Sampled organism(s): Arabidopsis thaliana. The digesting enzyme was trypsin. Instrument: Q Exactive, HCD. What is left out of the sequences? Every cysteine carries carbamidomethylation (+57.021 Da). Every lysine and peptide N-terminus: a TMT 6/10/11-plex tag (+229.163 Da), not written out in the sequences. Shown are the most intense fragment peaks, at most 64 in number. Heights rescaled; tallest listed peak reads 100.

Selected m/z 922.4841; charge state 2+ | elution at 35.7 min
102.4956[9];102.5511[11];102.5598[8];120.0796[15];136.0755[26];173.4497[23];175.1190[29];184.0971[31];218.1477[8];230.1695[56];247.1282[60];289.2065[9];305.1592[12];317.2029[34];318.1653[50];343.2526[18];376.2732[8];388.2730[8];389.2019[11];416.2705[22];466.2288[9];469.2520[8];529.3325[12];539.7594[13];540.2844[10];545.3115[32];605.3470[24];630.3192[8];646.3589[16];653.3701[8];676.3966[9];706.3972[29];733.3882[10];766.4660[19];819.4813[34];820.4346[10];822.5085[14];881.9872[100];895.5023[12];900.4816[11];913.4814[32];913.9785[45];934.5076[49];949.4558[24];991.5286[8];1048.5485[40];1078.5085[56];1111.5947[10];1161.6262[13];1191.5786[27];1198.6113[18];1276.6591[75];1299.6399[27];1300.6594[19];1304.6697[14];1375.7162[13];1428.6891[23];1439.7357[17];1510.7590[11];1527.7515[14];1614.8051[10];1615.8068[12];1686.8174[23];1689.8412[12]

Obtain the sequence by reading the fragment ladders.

The precursor at m/z 922.4841 with charge 2+ has a neutral mass of 1842.954 Da.

For the y series, read from the C-terminus and start from water plus a proton (19.018):
y1 175.1190: +156.1012 = R
y3 469.2520: +294.1330 = a gap consistent with F + F
y4 540.2844: +71.0324 = A
y5 653.3701: +113.0857 = L/I
y6 766.4660: +113.0959 = L/I
y7 895.5023: +129.0363 = E
y9 1111.5947: +216.0924 = possibly D + T, or E + S
y10 1198.6113: +87.0166 = S
y11 1299.6399: +101.0286 = T
y12 1428.6891: +129.0492 = E
y13 1527.7515: +99.0624 = V
Between the last y ion and the whole peptide (MH+): 316.21 = S with the terminal +229.16

Starting from a proton (1.007), the b series reads from the N-terminus:
b1 317.2029: +316.1956 = S with the terminal +229.16
b2 416.2705: +99.0676 = V
b3 545.3115: +129.0410 = E
b4 646.3589: +101.0474 = T
b5 733.3882: +87.0293 = S
b6 820.4346: +87.0464 = S
b8 1078.5085: +258.0739 = a gap consistent with E + E
b9 1191.5786: +113.0701 = L/I
b10 1304.6697: +113.0911 = L/I
b11 1375.7162: +71.0465 = A
Going from the last b ion to the whole peptide (MH+ minus water): 450.23 = a gap, not read here

Joining the ladders at b 820.4346 and y 895.5023: 129.03 = E

These steps get as far as SVETSSEELLA[gap 294.1330]R, leaving the gaps open. L is written for L/I.

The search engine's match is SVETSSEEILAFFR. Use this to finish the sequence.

The gap of 294.1330 is FF, calculated 294.137.
The peptide's calculated mass is 1842.957 Da.

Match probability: 0.99
Fragment assignments:
175.1190 → y1
469.2520 → y3
540.2844 → y4
653.3701 → y5
766.4660 → y6
895.5023 → y7
1111.5947 → y9
1198.6113 → y10
1299.6399 → y11
1428.6891 → y12
1527.7515 → y13
317.2029 → b1
416.2705 → b2
545.3115 → b3
646.3589 → b4
733.3882 → b5
820.4346 → b6
949.4558 → b7
1078.5085 → b8
1191.5786 → b9
1304.6697 → b10
1375.7162 → b11
305.1592 → y2-17
1510.7590 → y13-17
289.2065 → a1
388.2730 → a2
913.4814 → precursor-18^2
913.9785 → precursor-17^2
120.0796 → immonium F
230.1695 → intact tag